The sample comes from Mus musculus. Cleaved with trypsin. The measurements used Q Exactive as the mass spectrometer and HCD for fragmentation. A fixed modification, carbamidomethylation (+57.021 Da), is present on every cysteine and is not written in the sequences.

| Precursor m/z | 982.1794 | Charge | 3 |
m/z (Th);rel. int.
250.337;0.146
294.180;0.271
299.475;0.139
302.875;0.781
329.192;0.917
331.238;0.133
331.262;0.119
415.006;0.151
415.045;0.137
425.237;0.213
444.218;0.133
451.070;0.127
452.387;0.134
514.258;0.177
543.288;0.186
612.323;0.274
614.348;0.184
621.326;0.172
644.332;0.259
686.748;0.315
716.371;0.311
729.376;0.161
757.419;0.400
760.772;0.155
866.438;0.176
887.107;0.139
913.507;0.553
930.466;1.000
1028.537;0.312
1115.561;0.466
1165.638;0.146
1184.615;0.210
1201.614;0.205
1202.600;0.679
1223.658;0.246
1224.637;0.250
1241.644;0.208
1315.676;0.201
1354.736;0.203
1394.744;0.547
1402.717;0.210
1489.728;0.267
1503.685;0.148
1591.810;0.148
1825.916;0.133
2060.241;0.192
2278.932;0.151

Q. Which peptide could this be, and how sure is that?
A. {"YRIPADVDPLTITSSLSSDGVLTVN(deam)GPR": 0.99}

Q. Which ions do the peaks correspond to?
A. y3 329.192; internal-VDPL 425.237; y4 444.218; b9++ 514.258; y5 543.288; b11-H2O++ 612.323; b11++ 621.326; y6 644.332; b6 716.371; y7 757.419; y9 913.507; b8 930.466; y10 1028.537; y11 1115.561; b23++ 1201.614; y12 1202.600; b11-H2O 1223.658; b11-NH3 1224.637; b11 1241.644; y13 1315.676; b12 1354.736; y14 1402.717; y15 1489.728

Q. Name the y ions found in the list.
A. y3, y4, y5, y6, y7, y9, y10, y11, y12, y13, y14 and y15.

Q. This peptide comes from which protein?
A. Alpha-crystallin B chain (Cryab, P23927), residues 122 to 149.

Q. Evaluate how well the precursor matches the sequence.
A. Calculation gives m/z 982.1803, hence an error of -0.9 ppm.